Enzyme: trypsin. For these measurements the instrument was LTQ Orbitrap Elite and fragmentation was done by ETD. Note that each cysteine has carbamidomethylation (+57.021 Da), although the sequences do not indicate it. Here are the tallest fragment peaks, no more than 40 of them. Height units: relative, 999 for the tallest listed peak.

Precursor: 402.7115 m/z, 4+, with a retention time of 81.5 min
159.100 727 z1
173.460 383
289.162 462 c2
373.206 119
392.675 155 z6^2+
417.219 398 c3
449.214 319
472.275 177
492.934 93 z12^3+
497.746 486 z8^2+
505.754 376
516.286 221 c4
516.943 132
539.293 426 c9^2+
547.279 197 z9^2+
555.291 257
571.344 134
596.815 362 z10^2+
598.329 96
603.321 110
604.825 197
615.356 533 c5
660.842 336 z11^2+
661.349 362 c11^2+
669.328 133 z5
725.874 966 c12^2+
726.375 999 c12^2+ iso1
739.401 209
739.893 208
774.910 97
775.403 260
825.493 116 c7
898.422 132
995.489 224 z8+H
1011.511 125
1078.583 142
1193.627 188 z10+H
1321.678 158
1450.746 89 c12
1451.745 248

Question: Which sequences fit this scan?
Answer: DRQVVLPDHFPER (0.99)